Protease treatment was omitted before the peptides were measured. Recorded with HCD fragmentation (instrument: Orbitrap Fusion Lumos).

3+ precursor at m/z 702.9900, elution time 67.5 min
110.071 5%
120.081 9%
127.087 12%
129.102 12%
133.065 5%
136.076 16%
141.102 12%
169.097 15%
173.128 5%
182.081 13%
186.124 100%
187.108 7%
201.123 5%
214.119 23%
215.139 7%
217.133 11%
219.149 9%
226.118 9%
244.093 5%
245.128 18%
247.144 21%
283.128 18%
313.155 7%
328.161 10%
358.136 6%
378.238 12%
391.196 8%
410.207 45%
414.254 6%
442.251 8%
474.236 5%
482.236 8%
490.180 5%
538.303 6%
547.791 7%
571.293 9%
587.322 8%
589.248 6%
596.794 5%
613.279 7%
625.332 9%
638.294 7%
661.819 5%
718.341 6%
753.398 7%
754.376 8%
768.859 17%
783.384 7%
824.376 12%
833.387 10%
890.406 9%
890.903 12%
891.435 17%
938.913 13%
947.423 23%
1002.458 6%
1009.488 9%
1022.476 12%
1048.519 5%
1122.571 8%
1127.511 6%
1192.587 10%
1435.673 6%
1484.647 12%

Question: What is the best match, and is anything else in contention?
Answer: NVNDQTNEGIMHESKPFF
Estimated probability: 0.99

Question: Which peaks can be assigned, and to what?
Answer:
| m/z | ion |
|---|---|
| 186.124 | a2 |
| 410.207 | y3 |
| 947.423 | y16 2+ |
| 214.119 | b2 |
| 245.128 | internal PF |
| 768.859 | y13 2+ |
| 891.435 | y7 |
| 938.913 | y16-NH3 2+ |
| 1022.476 | y8 |
| 890.903 | y15 2+ isotope |
| 824.376 | y14-NH3 2+ |
| 217.133 | internal PF-CO |
| 328.161 | b3 |
| 1192.587 | y10 |
| 625.332 | y5 |
| 120.081 | immonium F |
| 890.406 | y15 2+ |
| 754.376 | y6 |
| 482.236 | internal HESK |
| 313.155 | y2 |
| 538.303 | y4 |
| 718.341 | y12 2+ |
| 358.136 | internal NDQ |
| 1435.673 | y12 |
| 596.794 | y10 2+ |
| 244.093 | internal DQ |
| 110.071 | immonium H |

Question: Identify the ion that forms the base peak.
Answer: Ion: a2. m/z: 186.124. Corresponds to the first 2 residues (NV), charge 1+, minus CO.